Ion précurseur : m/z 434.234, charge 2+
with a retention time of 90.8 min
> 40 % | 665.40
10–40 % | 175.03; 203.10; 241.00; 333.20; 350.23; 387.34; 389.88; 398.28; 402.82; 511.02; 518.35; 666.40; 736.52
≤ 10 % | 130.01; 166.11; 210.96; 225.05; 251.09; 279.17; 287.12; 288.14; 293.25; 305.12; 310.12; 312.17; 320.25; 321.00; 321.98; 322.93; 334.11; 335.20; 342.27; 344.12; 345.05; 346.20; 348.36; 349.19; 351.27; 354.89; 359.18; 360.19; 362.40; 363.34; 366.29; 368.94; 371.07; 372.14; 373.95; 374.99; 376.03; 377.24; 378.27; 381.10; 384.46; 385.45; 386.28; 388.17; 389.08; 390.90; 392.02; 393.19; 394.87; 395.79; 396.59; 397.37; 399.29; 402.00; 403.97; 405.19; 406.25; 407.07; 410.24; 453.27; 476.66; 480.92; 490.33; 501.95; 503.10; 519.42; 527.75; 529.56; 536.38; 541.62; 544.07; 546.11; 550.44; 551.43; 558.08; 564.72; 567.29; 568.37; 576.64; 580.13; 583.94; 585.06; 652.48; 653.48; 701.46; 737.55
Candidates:
* MAFMVLR, probability 98%
Formula: C39H66N10O8S2
Backbone bonds with an ion: 4 of 6
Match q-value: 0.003
Precursor neutral mass: 866.453 Da
Peak assignments:
| m/z | ion |
|---|---|
| 387.34 | y3 +VLR |
| 518.35 | y4 +M |
| 665.40 | y5 +F |
| 736.52 | y6 +A |
| 203.10 | b2 +MA |
| 350.23 | b3 +F |
| 175.03 | a2 or y1 |
| 333.20 | y5(2+) or b3-17 |
| 388.17 | y3 M+1 |
| 519.42 | y4 M+1 |
| 666.40 | y5 M+1 |
| 737.55 | y6 M+1 |

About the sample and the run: Experimental condition: organism: Lotmaria passim; material: extracellular polymeric substances with extracellular vesicles from promastigotes; time: late-log phase; extract: 100,000 x g ultracentrifugation pellet, in-gel trypsin digest. Cleaved with trypsin. For these measurements the instrument was LTQ Orbitrap Velos and fragmentation was done by CID. Fragments were measured at unit resolution, so match them within 0.5 m/z.